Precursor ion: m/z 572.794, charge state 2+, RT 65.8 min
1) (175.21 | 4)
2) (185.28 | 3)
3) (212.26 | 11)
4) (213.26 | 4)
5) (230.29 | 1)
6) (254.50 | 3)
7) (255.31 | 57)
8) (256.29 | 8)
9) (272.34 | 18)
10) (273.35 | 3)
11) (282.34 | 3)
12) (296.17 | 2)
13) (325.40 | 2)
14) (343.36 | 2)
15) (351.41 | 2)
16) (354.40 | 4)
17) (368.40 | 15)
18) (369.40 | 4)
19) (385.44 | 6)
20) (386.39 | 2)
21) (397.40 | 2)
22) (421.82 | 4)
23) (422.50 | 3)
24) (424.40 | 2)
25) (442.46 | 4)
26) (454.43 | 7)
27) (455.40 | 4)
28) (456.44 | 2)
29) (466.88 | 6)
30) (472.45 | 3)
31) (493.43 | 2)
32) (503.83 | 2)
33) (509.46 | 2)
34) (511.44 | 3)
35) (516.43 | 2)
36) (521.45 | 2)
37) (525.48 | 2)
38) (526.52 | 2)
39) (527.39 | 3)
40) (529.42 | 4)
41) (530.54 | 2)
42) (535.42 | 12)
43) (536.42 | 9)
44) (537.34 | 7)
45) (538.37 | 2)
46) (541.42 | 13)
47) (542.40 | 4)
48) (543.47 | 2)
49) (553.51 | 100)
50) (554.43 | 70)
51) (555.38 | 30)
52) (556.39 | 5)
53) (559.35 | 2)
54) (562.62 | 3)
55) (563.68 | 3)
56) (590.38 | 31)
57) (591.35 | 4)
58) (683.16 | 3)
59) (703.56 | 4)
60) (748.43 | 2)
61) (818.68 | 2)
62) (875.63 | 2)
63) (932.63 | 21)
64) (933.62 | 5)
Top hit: LVGGDIPC[Propionamide]SGR (likely, 70%)
Neutral mass: 1143.573 Da
Ion assignments: y1 (175.21), a2 (185.28), b5-H2O (424.40), b5 (442.46), y9 2+ (466.88), y10 2+ (516.43), y5 (590.38), y5 13C (591.35), y6 (703.56), y9 (932.63), y9 13C (933.62)

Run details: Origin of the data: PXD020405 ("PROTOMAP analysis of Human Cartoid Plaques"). The sample derives from Homo sapiens. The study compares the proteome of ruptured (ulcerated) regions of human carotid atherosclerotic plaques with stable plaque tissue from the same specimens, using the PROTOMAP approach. Sample conditions: material: carotid atherosclerotic plaque tissue; clinical group: carotid atherosclerosis; method: SDS-PAGE in-gel tryptic digest, label-free LC-MS/MS; fraction: gel band 3. Digestion protease: trypsin. The technique used to fragment the peptides was CID. Fragments were measured at unit resolution, so match them within 0.5 m/z.